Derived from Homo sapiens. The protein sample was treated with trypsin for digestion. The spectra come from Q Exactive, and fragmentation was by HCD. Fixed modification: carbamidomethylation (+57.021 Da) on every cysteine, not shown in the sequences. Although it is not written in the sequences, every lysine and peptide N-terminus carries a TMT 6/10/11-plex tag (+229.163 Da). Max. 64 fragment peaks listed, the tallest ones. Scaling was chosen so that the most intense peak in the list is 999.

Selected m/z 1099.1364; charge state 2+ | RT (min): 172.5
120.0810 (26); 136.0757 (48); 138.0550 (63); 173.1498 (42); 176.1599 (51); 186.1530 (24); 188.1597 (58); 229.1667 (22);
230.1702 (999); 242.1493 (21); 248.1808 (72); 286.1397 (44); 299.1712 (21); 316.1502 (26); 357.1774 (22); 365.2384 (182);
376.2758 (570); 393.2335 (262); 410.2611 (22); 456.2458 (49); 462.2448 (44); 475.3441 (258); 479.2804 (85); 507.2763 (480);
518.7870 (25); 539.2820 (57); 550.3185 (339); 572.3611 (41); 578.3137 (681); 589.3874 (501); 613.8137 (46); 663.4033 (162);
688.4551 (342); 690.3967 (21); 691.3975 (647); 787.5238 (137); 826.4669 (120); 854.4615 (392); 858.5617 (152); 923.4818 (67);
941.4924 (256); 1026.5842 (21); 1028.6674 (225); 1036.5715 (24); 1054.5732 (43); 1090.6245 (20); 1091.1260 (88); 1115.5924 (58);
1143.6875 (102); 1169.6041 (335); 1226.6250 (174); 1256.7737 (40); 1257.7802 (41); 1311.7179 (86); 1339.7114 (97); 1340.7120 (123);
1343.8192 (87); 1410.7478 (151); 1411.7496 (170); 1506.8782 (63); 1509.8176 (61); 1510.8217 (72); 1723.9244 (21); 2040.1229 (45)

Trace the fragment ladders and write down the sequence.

Precursor: m/z 1099.1364; charge: 2+; neutral mass: 2196.258 Da.

y-ion ladder, read starting at the C-terminus, from H2O plus a proton (19.018):
y1 376.2758: +357.2580 = K(+229.16)
y2 475.3441: +99.0683 = V
y3 589.3874: +114.0433 = N
y4 688.4551: +99.0677 = V
y5 787.5238: +99.0687 = V
y6 858.5617: +71.0379 = A
y8 1028.6674: +170.1057 = a gap, perhaps A + V, or G + L/I
y9 1143.6875: +115.0201 = D
y10 1256.7737: +113.0862 = L/I
y11 1343.8192: +87.0455 = S
y12 1506.8782: +163.0590 = Y
Beyond the last y ion, up to the whole peptide (MH+): 690.39 = a gap (residues unknown)

b-ion ladder, read starting at the N-terminus, from a single proton (1.007):
b1 393.2335: +392.2262 = Y with the terminal +229.16
b2 507.2763: +114.0428 = N
b3 578.3137: +71.0374 = A
b4 691.3975: +113.0838 = L/I
b5 854.4615: +163.0640 = Y
b6 941.4924: +87.0309 = S
b7 1054.5732: +113.0808 = L/I
b8 1169.6041: +115.0309 = D
b9 1226.6250: +57.0209 = G
b10 1339.7114: +113.0864 = L/I
b11 1410.7478: +71.0364 = A
b12 1509.8176: +99.0698 = V

Matched peptide: YNALYSLDGLAVVNVK. Calculated mass: 2196.256 Da. The mass differences alone cannot distinguish L from I.

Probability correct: 99%
Ion assignments: 376.2758 [y1] | 475.3441 [y2] | 589.3874 [y3] | 688.4551 [y4] | 787.5238 [y5] | 858.5617 [y6] | 1028.6674 [y8] | 1143.6875 [y9] | 1256.7737 [y10] | 1343.8192 [y11] | 1506.8782 [y12] | 393.2335 [b1] | 507.2763 [b2] | 578.3137 [b3] | 691.3975 [b4] | 854.4615 [b5] | 941.4924 [b6] | 1054.5732 [b7] | 1169.6041 [b8] | 1226.6250 [b9] | 1339.7114 [b10] | 1410.7478 [b11] | 1509.8176 [b12] | 663.4033 [y11-H2O(2+)] | 923.4818 [b6-H2O] | 1036.5715 [b7-H2O] | 365.2384 [a1] | 479.2804 [a2] | 550.3185 [a3] | 826.4669 [a5] | 1026.5842 [a7] | 1311.7179 [a10] | 1090.6245 [parent-NH3(2+)] | 242.1493 [internal-GLA] | 286.1397 [internal-LDG] | 299.1712 [internal-NAL] | 316.1502 [internal-SLD] | 357.1774 [internal-DGLA] | 136.0757 [immonium Y] | 230.1702 [intact tag] | 1257.7802 [y10 iso1] | 1340.7120 [b10 iso1] | 1411.7496 [b11 iso1] | 1510.8217 [b12 iso1]